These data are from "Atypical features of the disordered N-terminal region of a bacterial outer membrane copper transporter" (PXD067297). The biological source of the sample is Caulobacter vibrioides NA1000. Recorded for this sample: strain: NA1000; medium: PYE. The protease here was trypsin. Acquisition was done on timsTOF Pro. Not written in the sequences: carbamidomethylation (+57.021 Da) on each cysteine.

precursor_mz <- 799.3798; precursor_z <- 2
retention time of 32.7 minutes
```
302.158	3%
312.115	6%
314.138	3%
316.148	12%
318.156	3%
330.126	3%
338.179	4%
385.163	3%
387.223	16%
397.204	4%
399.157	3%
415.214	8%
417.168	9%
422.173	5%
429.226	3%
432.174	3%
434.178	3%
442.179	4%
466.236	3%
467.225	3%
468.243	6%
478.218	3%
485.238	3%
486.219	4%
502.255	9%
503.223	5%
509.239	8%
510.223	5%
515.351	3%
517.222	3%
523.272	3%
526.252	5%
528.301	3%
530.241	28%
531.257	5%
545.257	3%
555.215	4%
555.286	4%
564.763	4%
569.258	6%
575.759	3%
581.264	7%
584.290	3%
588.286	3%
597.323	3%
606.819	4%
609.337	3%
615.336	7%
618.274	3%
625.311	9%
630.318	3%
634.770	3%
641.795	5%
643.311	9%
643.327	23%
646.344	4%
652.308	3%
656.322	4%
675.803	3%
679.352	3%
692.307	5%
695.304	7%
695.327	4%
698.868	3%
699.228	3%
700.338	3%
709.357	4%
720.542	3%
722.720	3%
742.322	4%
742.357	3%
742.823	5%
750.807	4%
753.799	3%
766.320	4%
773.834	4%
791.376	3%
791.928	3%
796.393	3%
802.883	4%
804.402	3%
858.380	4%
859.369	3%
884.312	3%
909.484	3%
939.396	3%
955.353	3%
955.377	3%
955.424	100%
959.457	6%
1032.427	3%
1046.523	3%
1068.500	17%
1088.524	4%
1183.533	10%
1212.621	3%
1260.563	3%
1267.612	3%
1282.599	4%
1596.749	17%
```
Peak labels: {"338.18": "y(2) +YR", "510.22": "y(4) +GD", "581.26": "y(5) +A", "695.30": "y(6) +N", "858.38": "y(7) +Y", "955.42": "y(8) +P", "478.22": "y(8)(2+)", "1068.50": "y(9) +L", "1183.53": "y(10) +D", "1282.60": "y(11) +V", "641.80": "y(11)(2+)", "742.82": "y(13)(2+) +SD", "316.15": "b(3) +LSD", "415.21": "b(4) +V", "530.24": "b(5) +D", "643.33": "b(6) +L", "1088.52": "b(10)", "1260.56": "b(12) +GD", "526.25": "y(9)-NH3(2+)", "397.20": "b(4)-H2O", "625.31": "b(6)-H2O", "387.22": "a(4)", "330.13": "DVD internal", "503.22": "PYNAG internal"}
Interpretation: LSDVDLPYNAGDYR (confidence 0.99)
Mods: none | Elemental formula: C70H104N18O25 | Mass error: +1.9 ppm | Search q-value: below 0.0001 | Source protein: Polyprenyl-phosphate beta-D-glucosyltransferase (CCNA_02983, A0A0H3CC09) | Residues: 165-178 | Protein's organism: Caulobacter vibrioides | Precursor neutral mass: 1596.745 Da